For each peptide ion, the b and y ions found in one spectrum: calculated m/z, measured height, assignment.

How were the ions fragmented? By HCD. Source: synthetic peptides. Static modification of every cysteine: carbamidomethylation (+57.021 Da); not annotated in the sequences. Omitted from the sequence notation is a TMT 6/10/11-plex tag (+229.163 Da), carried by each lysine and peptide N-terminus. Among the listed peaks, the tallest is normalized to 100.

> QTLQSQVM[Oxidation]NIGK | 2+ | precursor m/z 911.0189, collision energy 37
pico 358.229 intens. 74 b1
pico 376.276 intens. 34 y1
pico 433.297 intens. 100 y2
pico 459.276 intens. 64 b2
pico 546.381 intens. 27 y3
pico 572.361 intens. 51 b3
pico 625.342 intens. 1 y9++
pico 660.424 intens. 30 y4
pico 700.419 intens. 62 b4
pico 787.451 intens. 27 b5
pico 807.460 intens. 6 y5
pico 906.528 intens. 3 y6
pico 915.510 intens. 48 b6
pico 1014.578 intens. 30 b7
pico 1034.587 intens. 2 y7
pico 1121.619 intens. 3 y8
pico 1161.614 intens. 2 b8
pico 1249.677 intens. 2 y9
pico 1275.656 intens. 3 b9
pico 1463.809 intens. 1 y11

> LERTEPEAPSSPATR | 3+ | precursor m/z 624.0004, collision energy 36
pico 175.119 intens. 67 y1
pico 314.703 intens. 17 b3++
pico 343.254 intens. 8 b1
pico 358.190 intens. 17 y7++
pico 365.226 intens. 8 b4++
pico 429.748 intens. 100 b5++
pico 444.257 intens. 17 y4
pico 478.274 intens. 8 b6++
pico 531.289 intens. 17 y5
pico 542.795 intens. 67 b7++
pico 578.314 intens. 42 b8++
pico 618.321 intens. 67 y6
pico 670.356 intens. 25 b10++
pico 713.872 intens. 50 b11++
pico 715.373 intens. 100 y7
pico 762.399 intens. 17 b12++
pico 786.410 intens. 58 y8
pico 797.917 intens. 33 b13++
pico 848.441 intens. 17 b14++
pico 915.453 intens. 8 y9
pico 1012.506 intens. 92 y10
pico 1084.584 intens. 8 b7
pico 1155.621 intens. 8 b8

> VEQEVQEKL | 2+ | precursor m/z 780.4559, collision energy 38
pico 329.239 intens. 69 b1
pico 458.281 intens. 66 b2
pico 489.360 intens. 67 y2
pico 586.340 intens. 26 b3
pico 618.402 intens. 31 y3
pico 714.909 intens. 61 b8++
pico 715.382 intens. 100 b4
pico 746.461 intens. 45 y4
pico 814.451 intens. 59 b5
pico 845.529 intens. 43 y5
pico 942.509 intens. 37 b6
pico 974.572 intens. 24 y6
pico 1071.552 intens. 36 b7
pico 1102.631 intens. 33 y7
pico 1231.673 intens. 42 y8

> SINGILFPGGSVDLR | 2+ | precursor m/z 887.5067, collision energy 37
pico 175.119 intens. 19 y1
pico 288.203 intens. 100 y2
pico 317.202 intens. 25 b1
pico 403.230 intens. 2 y3
pico 430.286 intens. 11 b2
pico 544.329 intens. 12 b3
pico 601.351 intens. 23 b4
pico 646.352 intens. 2 y6
pico 703.373 intens. 3 y7
pico 714.435 intens. 31 b5
pico 800.426 intens. 21 y8
pico 827.519 intens. 34 b6
pico 947.495 intens. 10 y9
pico 974.587 intens. 21 b7
pico 1060.579 intens. 12 y10
pico 1173.663 intens. 2 y11
pico 1230.684 intens. 10 y12
pico 1272.715 intens. 1 b11
pico 1344.727 intens. 8 y13
pico 1457.811 intens. 4 y14
pico 1486.810 intens. 6 b13
pico 1599.894 intens. 3 b14

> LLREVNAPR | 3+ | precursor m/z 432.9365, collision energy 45
pico 136.589 intens. 2 y2++
pico 175.119 intens. 83 y1
pico 272.172 intens. 42 y2
pico 306.723 intens. 21 b3++
pico 343.209 intens. 20 y3
pico 343.254 intens. 100 b1
pico 371.245 intens. 25 b4++
pico 420.779 intens. 7 b5++
pico 456.338 intens. 43 b2
pico 457.252 intens. 39 y4
pico 477.800 intens. 25 b6++
pico 556.320 intens. 23 y5
pico 685.363 intens. 20 y6
pico 954.593 intens. 6 b6

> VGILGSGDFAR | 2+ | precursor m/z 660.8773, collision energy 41
pico 175.119 intens. 74 y1
pico 246.156 intens. 9 y2
pico 329.239 intens. 31 b1
pico 386.260 intens. 52 b2
pico 393.224 intens. 100 y3
pico 499.344 intens. 50 b3
pico 508.251 intens. 3 y4
pico 565.273 intens. 4 y5
pico 612.428 intens. 24 b4
pico 652.305 intens. 3 y6
pico 669.450 intens. 14 b5
pico 709.326 intens. 13 y7
pico 756.482 intens. 5 b6
pico 813.503 intens. 4 b7
pico 822.410 intens. 14 y8
pico 928.530 intens. 41 b8
pico 935.495 intens. 4 y9
pico 992.516 intens. 24 y10
pico 1075.599 intens. 3 b9

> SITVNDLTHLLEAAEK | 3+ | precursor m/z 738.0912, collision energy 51
pico 317.202 intens. 57 b1
pico 376.276 intens. 30 y1
pico 430.286 intens. 52 b2
pico 505.318 intens. 14 y2
pico 531.334 intens. 87 b3
pico 576.355 intens. 13 y3
pico 630.402 intens. 35 b4
pico 647.393 intens. 13 y4
pico 744.445 intens. 20 b5
pico 776.435 intens. 7 y5
pico 841.470 intens. 4 y13++
pico 859.472 intens. 100 b6
pico 889.519 intens. 5 y6
pico 972.556 intens. 12 b7
pico 1002.603 intens. 1 y7
pico 1073.604 intens. 6 b8

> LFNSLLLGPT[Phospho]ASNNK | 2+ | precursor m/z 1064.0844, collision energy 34
pico 343.254 intens. 50 b1
pico 376.276 intens. 40 y1
pico 490.323 intens. 59 b2
pico 604.366 intens. 43 b3
pico 691.398 intens. 62 b4
pico 762.431 intens. 46 y5
pico 804.482 intens. 72 b5
pico 917.566 intens. 100 b6
pico 1030.650 intens. 82 b7
pico 1040.498 intens. 5 y7
pico 1087.671 intens. 43 b8
pico 1097.519 intens. 12 y8
pico 1210.603 intens. 5 y9

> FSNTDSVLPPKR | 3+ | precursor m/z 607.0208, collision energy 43
pico 175.119 intens. 53 y1
pico 315.218 intens. 5 y3++
pico 363.745 intens. 63 y4++
pico 377.239 intens. 39 b1
pico 420.287 intens. 16 y5++
pico 464.271 intens. 29 b2
pico 513.337 intens. 45 y7++
pico 532.377 intens. 4 y2
pico 570.851 intens. 3 y8++
pico 578.314 intens. 38 b3
pico 621.374 intens. 3 y9++
pico 629.430 intens. 20 y3
pico 678.396 intens. 4 y10++
pico 679.361 intens. 16 b4
pico 721.912 intens. 10 y11++
pico 726.482 intens. 100 y4
pico 794.388 intens. 87 b5
pico 822.972 intens. 5 b11++
pico 839.566 intens. 19 y5
pico 881.420 intens. 64 b6
pico 938.635 intens. 6 y6
pico 980.489 intens. 21 b7
pico 1025.667 intens. 10 y7
pico 1093.573 intens. 8 b8
pico 1140.694 intens. 4 y8
pico 1241.741 intens. 4 y9

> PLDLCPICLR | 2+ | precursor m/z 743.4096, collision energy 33
pico 175.119 intens. 27 y1
pico 288.203 intens. 8 y2
pico 440.307 intens. 15 b2
pico 448.234 intens. 5 y3
pico 555.334 intens. 100 b3
pico 658.370 intens. 19 y5
pico 668.418 intens. 16 b4
pico 818.401 intens. 13 y6
pico 828.449 intens. 43 b5
pico 931.485 intens. 79 y7
pico 1038.586 intens. 13 b7
pico 1046.512 intens. 13 y8
pico 1159.596 intens. 7 y9
pico 1198.616 intens. 6 b8